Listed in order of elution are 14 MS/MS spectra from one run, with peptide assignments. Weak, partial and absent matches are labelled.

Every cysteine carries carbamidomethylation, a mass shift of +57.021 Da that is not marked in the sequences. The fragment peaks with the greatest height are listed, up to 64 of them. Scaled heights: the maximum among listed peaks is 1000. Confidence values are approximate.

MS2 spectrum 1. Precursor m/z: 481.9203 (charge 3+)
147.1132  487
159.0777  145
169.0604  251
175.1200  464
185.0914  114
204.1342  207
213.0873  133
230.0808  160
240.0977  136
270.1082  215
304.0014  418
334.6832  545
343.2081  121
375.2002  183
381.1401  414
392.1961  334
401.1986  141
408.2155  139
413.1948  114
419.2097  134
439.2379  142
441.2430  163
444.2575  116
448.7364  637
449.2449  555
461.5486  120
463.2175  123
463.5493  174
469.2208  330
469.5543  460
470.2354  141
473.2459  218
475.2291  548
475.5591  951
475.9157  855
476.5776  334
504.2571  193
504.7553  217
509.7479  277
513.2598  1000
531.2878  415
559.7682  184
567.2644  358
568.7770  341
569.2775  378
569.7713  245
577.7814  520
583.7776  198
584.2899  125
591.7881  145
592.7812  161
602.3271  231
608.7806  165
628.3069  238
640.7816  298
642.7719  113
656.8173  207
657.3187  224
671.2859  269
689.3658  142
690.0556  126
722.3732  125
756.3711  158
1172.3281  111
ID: no reliable match

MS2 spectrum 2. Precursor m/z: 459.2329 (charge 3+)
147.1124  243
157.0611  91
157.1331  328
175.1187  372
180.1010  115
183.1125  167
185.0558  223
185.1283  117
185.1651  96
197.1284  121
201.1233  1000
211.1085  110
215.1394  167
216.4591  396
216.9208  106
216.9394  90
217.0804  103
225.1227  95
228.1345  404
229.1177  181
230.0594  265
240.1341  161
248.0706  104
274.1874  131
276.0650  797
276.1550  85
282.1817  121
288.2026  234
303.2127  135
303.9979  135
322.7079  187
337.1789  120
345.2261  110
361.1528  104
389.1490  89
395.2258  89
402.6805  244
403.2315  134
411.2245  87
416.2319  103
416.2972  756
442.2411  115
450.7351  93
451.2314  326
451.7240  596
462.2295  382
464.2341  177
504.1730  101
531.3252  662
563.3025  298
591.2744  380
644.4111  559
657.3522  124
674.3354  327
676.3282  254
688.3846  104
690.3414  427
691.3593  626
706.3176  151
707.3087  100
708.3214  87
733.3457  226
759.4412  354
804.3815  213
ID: not identified

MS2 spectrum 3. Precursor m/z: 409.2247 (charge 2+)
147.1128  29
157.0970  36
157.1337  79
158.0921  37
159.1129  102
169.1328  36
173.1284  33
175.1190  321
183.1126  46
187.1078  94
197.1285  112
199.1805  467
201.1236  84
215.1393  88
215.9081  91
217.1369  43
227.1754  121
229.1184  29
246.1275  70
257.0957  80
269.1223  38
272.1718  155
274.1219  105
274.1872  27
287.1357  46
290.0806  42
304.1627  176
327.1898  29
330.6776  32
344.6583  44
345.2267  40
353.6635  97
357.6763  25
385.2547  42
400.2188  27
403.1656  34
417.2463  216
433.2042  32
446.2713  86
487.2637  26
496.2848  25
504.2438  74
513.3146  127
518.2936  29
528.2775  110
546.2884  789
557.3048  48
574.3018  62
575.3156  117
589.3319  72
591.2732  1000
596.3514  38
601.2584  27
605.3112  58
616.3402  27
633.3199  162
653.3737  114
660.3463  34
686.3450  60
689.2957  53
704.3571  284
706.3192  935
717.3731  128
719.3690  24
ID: ISAEIER [fair]; alternatively LLSAEER [speculative]
Matched peaks for the first candidate:
147.1128  29 (?)
157.0970  36 (?)
157.1337  79 (?)
158.0921  37 (y1-NH3)
159.1129  102 (?)
169.1328  36 (?)
173.1284  33 (a2)
175.1190  321 (y1)
183.1126  46 (b2-H2O)
187.1078  94 (?)
197.1285  112 (?)
199.1805  467 (?)
201.1236  84 (b2)
215.1393  88 (?)
215.9081  91 (?)
217.1369  43 (?)
227.1754  121 (?)
229.1184  29 (?)
246.1275  70 (?)
257.0957  80 (?)
269.1223  38 (?)
272.1718  155 (?)
274.1219  105 (?)
274.1872  27 (?)
287.1357  46 (y2-NH3)
290.0806  42 (?)
304.1627  176 (y2)
327.1898  29 (?)
330.6776  32 (?)
344.6583  44 (?)
345.2267  40 (?)
353.6635  97 (?)
357.6763  25 (?)
385.2547  42 (?)
400.2188  27 (precursor-H2O²⁺)
403.1656  34 (?)
417.2463  216 (y3)
433.2042  32 (?)
446.2713  86 (?)
487.2637  26 (?)
496.2848  25 (?)
504.2438  74 (?)
513.3146  127 (?)
518.2936  29 (?)
528.2775  110 (y4-H2O)
546.2884  789 (y4)
557.3048  48 (?)
574.3018  62 (?)
575.3156  117 (?)
589.3319  72 (?)
591.2732  1000 (?)
596.3514  38 (?)
601.2584  27 (?)
605.3112  58 (?)
616.3402  27 (?)
633.3199  162 (?)
653.3737  114 (?)
660.3463  34 (?)
686.3450  60 (y6-H2O)
689.2957  53 (?)
704.3571  284 (y6)
706.3192  935 (?)
717.3731  128 (?)
719.3690  24 (?)
Likely interfering peptide: VGM[+15.9949]QIPR, 2+, precursor 408.72. Ions: b2 157.0970, y2 272.1718, y3 385.2547, y4 513.3146, y5 660.3463, y6 717.3731

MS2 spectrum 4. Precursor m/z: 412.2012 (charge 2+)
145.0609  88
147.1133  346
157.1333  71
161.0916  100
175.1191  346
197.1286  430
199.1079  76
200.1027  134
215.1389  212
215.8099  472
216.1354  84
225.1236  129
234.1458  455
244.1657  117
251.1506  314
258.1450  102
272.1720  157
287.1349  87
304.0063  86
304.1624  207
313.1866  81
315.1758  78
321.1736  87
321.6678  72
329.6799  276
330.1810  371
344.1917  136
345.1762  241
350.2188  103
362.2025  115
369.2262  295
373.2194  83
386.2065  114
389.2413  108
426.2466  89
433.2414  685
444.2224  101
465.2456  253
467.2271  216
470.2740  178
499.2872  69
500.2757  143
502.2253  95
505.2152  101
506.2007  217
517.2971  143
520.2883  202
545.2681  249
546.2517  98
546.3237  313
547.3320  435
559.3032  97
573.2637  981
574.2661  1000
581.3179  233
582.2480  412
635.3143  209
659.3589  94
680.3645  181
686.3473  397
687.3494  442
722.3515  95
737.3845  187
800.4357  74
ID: TSDFPTR [fair]
Matched peaks:
145.0609  88 (?)
147.1133  346 (?)
157.1333  71 (?)
161.0916  100 (a2)
175.1191  346 (y1)
197.1286  430 (?)
199.1079  76 (?)
200.1027  134 (?)
215.1389  212 (?)
215.8099  472 (?)
216.1354  84 (?)
225.1236  129 (?)
234.1458  455 (?)
244.1657  117 (?)
251.1506  314 (?)
258.1450  102 (?)
272.1720  157 (?)
287.1349  87 (?)
304.0063  86 (?)
304.1624  207 (?)
313.1866  81 (?)
315.1758  78 (?)
321.1736  87 (?)
321.6678  72 (?)
329.6799  276 (?)
330.1810  371 (?)
344.1917  136 (?)
345.1762  241 (?)
350.2188  103 (?)
362.2025  115 (?)
369.2262  295 (?)
373.2194  83 (y3)
386.2065  114 (?)
389.2413  108 (?)
426.2466  89 (?)
433.2414  685 (?)
444.2224  101 (?)
465.2456  253 (?)
467.2271  216 (?)
470.2740  178 (?)
499.2872  69 (?)
500.2757  143 (?)
502.2253  95 (?)
505.2152  101 (?)
506.2007  217 (?)
517.2971  143 (?)
520.2883  202 (y4)
545.2681  249 (?)
546.2517  98 (?)
546.3237  313 (?)
547.3320  435 (?)
559.3032  97 (?)
573.2637  981 (?)
574.2661  1000 (?)
581.3179  233 (?)
582.2480  412 (?)
635.3143  209 (y5)
659.3589  94 (?)
680.3645  181 (?)
686.3473  397 (?)
687.3494  442 (?)
722.3515  95 (y6)
737.3845  187 (?)
800.4357  74 (?)

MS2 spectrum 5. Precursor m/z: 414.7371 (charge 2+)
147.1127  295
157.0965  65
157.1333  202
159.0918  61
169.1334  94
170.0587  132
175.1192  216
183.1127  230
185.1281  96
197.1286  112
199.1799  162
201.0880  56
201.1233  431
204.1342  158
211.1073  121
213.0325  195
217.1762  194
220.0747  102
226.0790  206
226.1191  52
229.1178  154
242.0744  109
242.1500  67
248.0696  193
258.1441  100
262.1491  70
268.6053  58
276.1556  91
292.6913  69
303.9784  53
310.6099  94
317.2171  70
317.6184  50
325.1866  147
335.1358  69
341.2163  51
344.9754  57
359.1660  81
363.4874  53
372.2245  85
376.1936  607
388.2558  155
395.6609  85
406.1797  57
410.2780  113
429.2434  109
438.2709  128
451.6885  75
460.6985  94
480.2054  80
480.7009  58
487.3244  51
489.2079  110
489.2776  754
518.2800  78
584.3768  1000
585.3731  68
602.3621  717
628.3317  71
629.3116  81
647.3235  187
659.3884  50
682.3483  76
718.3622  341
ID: M[+15.9949]PPVLQK [fair]
Matched peaks:
147.1127  295 (y1)
157.0965  65 (?)
157.1333  202 (?)
159.0918  61 (?)
169.1334  94 (?)
170.0587  132 (?)
175.1192  216 (?)
183.1127  230 (?)
185.1281  96 (?)
197.1286  112 (?)
199.1799  162 (?)
201.0880  56 (?)
201.1233  431 (?)
204.1342  158 (?)
211.1073  121 (?)
213.0325  195 (?)
217.1762  194 (?)
220.0747  102 (?)
226.0790  206 (?)
226.1191  52 (?)
229.1178  154 (?)
242.0744  109 (?)
242.1500  67 (?)
248.0696  193 (?)
258.1441  100 (y2-NH3)
262.1491  70 (?)
268.6053  58 (?)
276.1556  91 (?)
292.6913  69 (y5²⁺)
303.9784  53 (?)
310.6099  94 (?)
317.2171  70 (?)
317.6184  50 (?)
325.1866  147 (?)
335.1358  69 (?)
341.2163  51 (y6²⁺)
344.9754  57 (?)
359.1660  81 (?)
363.4874  53 (?)
372.2245  85 (?)
376.1936  607 (?)
388.2558  155 (y3)
395.6609  85 (?)
406.1797  57 (?)
410.2780  113 (?)
429.2434  109 (?)
438.2709  128 (?)
451.6885  75 (?)
460.6985  94 (?)
480.2054  80 (?)
480.7009  58 (?)
487.3244  51 (y4)
489.2079  110 (?)
489.2776  754 (?)
518.2800  78 (?)
584.3768  1000 (y5)
585.3731  68 (?)
602.3621  717 (?)
628.3317  71 (?)
629.3116  81 (?)
647.3235  187 (?)
659.3884  50 (?)
682.3483  76 (?)
718.3622  341 (?)

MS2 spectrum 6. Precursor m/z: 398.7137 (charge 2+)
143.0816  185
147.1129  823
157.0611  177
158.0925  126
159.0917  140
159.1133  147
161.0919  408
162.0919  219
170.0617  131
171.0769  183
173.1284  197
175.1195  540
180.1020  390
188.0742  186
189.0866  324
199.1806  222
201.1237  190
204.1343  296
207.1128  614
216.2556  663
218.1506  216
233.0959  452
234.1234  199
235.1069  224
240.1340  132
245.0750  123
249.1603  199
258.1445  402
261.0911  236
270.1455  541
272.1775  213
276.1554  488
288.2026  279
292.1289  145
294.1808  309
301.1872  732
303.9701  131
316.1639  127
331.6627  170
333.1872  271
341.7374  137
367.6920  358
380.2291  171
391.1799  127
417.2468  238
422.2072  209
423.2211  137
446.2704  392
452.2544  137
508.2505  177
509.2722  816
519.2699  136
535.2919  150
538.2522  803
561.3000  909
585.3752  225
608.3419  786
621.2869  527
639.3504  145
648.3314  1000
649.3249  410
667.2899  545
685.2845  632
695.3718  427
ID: TSVGSFAK [good]
Matched peaks:
143.0816  185 (?)
147.1129  823 (y1)
157.0611  177 (?)
158.0925  126 (?)
159.0917  140 (?)
159.1133  147 (?)
161.0919  408 (a2)
162.0919  219 (?)
170.0617  131 (?)
171.0769  183 (b2-H2O)
173.1284  197 (?)
175.1195  540 (?)
180.1020  390 (?)
188.0742  186 (?)
189.0866  324 (b2)
199.1806  222 (?)
201.1237  190 (y2-NH3)
204.1343  296 (?)
207.1128  614 (?)
216.2556  663 (?)
218.1506  216 (y2)
233.0959  452 (?)
234.1234  199 (?)
235.1069  224 (?)
240.1340  132 (?)
245.0750  123 (?)
249.1603  199 (?)
258.1445  402 (?)
261.0911  236 (?)
270.1455  541 (b3-H2O)
272.1775  213 (?)
276.1554  488 (?)
288.2026  279 (?)
292.1289  145 (int GSF)
294.1808  309 (?)
301.1872  732 (?)
303.9701  131 (?)
316.1639  127 (?)
331.6627  170 (?)
333.1872  271 (?)
341.7374  137 (?)
367.6920  358 (?)
380.2291  171 (?)
391.1799  127 (?)
417.2468  238 (?)
422.2072  209 (?)
423.2211  137 (?)
446.2704  392 (?)
452.2544  137 (y4)
508.2505  177 (?)
509.2722  816 (y5)
519.2699  136 (?)
535.2919  150 (?)
538.2522  803 (?)
561.3000  909 (?)
585.3752  225 (?)
608.3419  786 (y6)
621.2869  527 (?)
639.3504  145 (?)
648.3314  1000 (?)
649.3249  410 (?)
667.2899  545 (?)
685.2845  632 (?)
695.3718  427 (y7)

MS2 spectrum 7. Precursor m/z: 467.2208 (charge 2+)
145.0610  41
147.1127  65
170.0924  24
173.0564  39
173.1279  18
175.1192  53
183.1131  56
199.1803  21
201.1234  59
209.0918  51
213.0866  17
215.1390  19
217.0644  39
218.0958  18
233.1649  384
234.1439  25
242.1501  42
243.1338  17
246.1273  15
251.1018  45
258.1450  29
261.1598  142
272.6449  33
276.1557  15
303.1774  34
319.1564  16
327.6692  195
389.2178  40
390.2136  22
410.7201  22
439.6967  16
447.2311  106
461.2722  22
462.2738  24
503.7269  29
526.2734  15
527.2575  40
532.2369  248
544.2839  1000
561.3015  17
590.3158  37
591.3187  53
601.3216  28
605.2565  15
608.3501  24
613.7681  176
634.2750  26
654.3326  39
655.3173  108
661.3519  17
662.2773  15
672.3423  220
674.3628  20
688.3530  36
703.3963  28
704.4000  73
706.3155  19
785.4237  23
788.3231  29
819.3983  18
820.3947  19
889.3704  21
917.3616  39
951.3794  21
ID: NMSPDEIK [tentative]
Matched peaks:
145.0610  41 (?)
147.1127  65 (y1)
170.0924  24 (?)
173.0564  39 (?)
173.1279  18 (?)
175.1192  53 (?)
183.1131  56 (?)
199.1803  21 (?)
201.1234  59 (?)
209.0918  51 (?)
213.0866  17 (?)
215.1390  19 (?)
217.0644  39 (?)
218.0958  18 (a2)
233.1649  384 (?)
234.1439  25 (?)
242.1501  42 (?)
243.1338  17 (?)
246.1273  15 (?)
251.1018  45 (?)
258.1450  29 (?)
261.1598  142 (?)
272.6449  33 (?)
276.1557  15 (?)
303.1774  34 (?)
319.1564  16 (?)
327.6692  195 (?)
389.2178  40 (?)
390.2136  22 (?)
410.7201  22 (?)
439.6967  16 (?)
447.2311  106 (?)
461.2722  22 (?)
462.2738  24 (?)
503.7269  29 (?)
526.2734  15 (?)
527.2575  40 (?)
532.2369  248 (?)
544.2839  1000 (?)
561.3015  17 (?)
590.3158  37 (?)
591.3187  53 (?)
601.3216  28 (y5)
605.2565  15 (?)
608.3501  24 (?)
613.7681  176 (?)
634.2750  26 (?)
654.3326  39 (?)
655.3173  108 (?)
661.3519  17 (?)
662.2773  15 (?)
672.3423  220 (?)
674.3628  20 (?)
688.3530  36 (y6)
703.3963  28 (?)
704.4000  73 (?)
706.3155  19 (?)
785.4237  23 (?)
788.3231  29 (?)
819.3983  18 (y7)
820.3947  19 (y7 isotope)
889.3704  21 (?)
917.3616  39 (?)
951.3794  21 (?)
Likely interfering peptide: FLQPGSQR, 2+, precursor 466.75. Ions: y1 175.1192, b2 261.1598, y2 303.1774, b3 389.2178, y4 447.2311, y5 544.2839, y6 672.3423, y7 785.4237

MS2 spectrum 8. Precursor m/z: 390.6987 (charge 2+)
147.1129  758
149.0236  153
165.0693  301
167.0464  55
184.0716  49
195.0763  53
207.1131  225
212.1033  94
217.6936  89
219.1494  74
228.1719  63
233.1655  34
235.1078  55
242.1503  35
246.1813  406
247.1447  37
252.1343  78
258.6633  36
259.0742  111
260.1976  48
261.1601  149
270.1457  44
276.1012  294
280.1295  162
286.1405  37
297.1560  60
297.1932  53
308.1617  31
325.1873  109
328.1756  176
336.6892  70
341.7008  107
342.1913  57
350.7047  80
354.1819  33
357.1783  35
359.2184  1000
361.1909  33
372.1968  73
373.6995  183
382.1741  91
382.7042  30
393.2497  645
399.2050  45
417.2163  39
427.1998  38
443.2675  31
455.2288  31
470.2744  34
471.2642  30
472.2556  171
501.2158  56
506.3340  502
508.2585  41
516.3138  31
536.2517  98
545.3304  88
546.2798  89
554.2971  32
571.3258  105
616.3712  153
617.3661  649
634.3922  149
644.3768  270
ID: unknown

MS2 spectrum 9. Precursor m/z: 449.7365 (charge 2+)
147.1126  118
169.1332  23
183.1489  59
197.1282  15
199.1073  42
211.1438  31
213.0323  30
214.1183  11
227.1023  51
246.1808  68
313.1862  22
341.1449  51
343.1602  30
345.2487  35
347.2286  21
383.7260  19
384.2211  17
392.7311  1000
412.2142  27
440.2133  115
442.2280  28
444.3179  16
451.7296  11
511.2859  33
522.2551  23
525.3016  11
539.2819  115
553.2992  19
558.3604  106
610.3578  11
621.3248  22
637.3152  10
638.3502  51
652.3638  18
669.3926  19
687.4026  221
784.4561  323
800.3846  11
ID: none found
Several fragments fit a peptide of similar m/z: LPENVVVK, 2+, precursor 449.27. Ions: y1 147.1126, b2 211.1438, y2 246.1808, y3 345.2487, y4 444.3179, b5 553.2992, y5 558.3604, b6 652.3638, y6 687.4026, y7 784.4561

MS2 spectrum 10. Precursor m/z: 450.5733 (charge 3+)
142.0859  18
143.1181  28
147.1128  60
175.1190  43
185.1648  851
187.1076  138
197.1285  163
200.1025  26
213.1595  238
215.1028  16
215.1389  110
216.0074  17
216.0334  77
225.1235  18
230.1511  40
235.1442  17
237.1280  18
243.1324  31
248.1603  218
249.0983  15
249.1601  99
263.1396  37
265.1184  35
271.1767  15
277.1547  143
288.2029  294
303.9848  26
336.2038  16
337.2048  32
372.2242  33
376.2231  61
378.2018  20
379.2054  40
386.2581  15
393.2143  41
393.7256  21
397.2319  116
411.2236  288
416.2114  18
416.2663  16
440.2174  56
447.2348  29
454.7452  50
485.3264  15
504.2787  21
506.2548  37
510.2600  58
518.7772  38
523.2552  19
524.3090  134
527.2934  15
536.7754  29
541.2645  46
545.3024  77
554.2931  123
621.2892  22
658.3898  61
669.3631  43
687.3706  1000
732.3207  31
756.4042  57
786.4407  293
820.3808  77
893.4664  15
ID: no confident match

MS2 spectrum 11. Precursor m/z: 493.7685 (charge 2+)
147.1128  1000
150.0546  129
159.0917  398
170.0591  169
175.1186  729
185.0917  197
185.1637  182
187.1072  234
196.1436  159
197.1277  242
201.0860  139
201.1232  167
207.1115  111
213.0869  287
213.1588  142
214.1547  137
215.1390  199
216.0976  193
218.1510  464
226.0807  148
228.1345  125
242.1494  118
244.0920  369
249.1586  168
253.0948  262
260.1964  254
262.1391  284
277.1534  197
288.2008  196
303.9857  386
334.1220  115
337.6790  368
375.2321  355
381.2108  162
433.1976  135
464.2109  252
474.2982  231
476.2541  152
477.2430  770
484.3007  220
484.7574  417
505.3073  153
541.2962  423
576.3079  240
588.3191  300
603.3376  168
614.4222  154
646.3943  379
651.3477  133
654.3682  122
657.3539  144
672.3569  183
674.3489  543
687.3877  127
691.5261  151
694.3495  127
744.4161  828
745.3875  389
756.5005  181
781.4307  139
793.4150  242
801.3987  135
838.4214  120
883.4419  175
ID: no peptide assigned

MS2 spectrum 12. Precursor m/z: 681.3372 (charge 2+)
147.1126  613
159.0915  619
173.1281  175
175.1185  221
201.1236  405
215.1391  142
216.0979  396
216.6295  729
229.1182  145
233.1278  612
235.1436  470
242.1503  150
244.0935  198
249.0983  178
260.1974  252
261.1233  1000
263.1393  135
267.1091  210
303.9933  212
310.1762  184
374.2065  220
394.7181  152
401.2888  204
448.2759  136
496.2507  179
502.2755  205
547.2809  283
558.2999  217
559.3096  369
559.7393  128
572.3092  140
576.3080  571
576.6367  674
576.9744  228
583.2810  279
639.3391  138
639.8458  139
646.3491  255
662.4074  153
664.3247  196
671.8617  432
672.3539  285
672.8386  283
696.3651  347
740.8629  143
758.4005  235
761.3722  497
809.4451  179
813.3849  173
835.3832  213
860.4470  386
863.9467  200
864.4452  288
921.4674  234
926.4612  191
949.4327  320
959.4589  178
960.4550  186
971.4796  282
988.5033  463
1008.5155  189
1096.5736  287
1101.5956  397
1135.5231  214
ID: not identified

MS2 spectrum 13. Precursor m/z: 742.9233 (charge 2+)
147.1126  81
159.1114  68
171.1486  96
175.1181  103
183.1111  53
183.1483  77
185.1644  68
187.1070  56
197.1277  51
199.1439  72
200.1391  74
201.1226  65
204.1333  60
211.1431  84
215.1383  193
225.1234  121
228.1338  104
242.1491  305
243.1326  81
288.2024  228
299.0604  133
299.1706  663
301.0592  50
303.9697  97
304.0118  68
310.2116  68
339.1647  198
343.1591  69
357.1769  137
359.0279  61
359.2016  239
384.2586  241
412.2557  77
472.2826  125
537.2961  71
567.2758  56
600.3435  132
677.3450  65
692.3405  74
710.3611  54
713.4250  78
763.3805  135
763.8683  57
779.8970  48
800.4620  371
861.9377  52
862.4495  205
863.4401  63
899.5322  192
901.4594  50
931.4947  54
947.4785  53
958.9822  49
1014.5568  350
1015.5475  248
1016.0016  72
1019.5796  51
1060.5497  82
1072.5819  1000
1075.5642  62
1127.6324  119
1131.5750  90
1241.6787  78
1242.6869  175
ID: unassigned

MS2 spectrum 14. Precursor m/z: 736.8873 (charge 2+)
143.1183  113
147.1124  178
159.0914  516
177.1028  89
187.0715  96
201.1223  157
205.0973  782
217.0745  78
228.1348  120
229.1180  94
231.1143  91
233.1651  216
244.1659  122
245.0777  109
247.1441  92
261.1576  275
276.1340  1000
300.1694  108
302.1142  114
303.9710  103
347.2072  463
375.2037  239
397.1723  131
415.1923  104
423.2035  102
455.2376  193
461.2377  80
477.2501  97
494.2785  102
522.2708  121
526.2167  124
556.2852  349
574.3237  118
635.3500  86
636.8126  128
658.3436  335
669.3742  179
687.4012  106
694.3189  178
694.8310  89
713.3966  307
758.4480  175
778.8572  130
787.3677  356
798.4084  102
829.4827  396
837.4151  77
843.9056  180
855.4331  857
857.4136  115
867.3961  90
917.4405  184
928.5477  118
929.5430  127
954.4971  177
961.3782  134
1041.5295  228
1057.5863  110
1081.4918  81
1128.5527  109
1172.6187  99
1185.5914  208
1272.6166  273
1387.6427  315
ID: EGLDEVAAIINEAK picked at isotope +1 [good]
Matched peaks:
143.1183  113 (?)
147.1124  178 (y1)
159.0914  516 (?)
177.1028  89 (?)
187.0715  96 (b2)
201.1223  157 (y2-NH3)
205.0973  782 (?)
217.0745  78 (?)
228.1348  120 (?)
229.1180  94 (?)
231.1143  91 (?)
233.1651  216 (?)
244.1659  122 (?)
245.0777  109 (?)
247.1441  92 (?)
261.1576  275 (?)
276.1340  1000 (?)
300.1694  108 (?)
302.1142  114 (?)
303.9710  103 (?)
347.2072  463 (?)
375.2037  239 (?)
397.1723  131 (b4-H2O)
415.1923  104 (?)
423.2035  102 (?)
455.2376  193 (?)
461.2377  80 (y4)
477.2501  97 (?)
494.2785  102 (?)
522.2708  121 (?)
526.2167  124 (b5-H2O)
556.2852  349 (?)
574.3237  118 (y5)
635.3500  86 (?)
636.8126  128 (?)
658.3436  335 (?)
669.3742  179 (?)
687.4012  106 (y6)
694.3189  178 (?)
694.8310  89 (?)
713.3966  307 (?)
758.4480  175 (y7)
778.8572  130 (?)
787.3677  356 (?)
798.4084  102 (?)
829.4827  396 (y8)
837.4151  77 (?)
843.9056  180 (?)
855.4331  857 (?)
857.4136  115 (?)
867.3961  90 (?)
917.4405  184 (?)
928.5477  118 (y9)
929.5430  127 (y9 isotope)
954.4971  177 (?)
961.3782  134 (?)
1041.5295  228 (?)
1057.5863  110 (y10)
1081.4918  81 (?)
1128.5527  109 (?)
1172.6187  99 (y11)
1185.5914  208 (?)
1272.6166  273 (?)
1387.6427  315 (?)

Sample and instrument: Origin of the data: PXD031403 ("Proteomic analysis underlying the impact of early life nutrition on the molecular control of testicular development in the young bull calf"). The origin of the sample is Bos taurus. The protease here was trypsin. Acquisition details: instrument Q Exactive, fragmentation HCD.